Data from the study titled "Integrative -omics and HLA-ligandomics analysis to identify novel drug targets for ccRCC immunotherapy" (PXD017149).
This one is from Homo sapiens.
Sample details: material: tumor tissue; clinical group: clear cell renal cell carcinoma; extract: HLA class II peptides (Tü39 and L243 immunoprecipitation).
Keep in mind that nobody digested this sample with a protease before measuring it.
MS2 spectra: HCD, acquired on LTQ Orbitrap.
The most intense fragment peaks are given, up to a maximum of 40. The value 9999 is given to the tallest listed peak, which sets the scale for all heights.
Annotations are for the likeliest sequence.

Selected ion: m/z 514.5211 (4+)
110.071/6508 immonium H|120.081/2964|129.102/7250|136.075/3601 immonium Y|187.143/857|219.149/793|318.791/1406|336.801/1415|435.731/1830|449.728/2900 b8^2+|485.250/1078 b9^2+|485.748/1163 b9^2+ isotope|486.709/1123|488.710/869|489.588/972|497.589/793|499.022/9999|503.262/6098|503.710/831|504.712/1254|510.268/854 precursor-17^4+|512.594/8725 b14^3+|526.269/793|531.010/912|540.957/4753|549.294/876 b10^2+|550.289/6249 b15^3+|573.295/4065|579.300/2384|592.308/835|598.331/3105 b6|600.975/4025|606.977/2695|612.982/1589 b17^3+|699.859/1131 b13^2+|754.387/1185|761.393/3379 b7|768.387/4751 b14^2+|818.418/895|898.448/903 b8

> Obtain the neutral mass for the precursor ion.
2054.055 Da, the result of (m/z minus 1.00728) times 4.

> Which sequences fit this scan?
GARLAEYHAKATEHLSTLS
Estimated probability: 99%

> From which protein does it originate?
Apolipoprotein A-I (APOA1, P02647), residues 210 to 228.

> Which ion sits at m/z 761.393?
The ion b7 gives the peak at m/z 761.393; it corresponds to the first 7 residues (GARLAEY), charge 1+.

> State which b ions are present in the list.
b6, b7, b8, b9, b10, b13, b14, b15 and b17.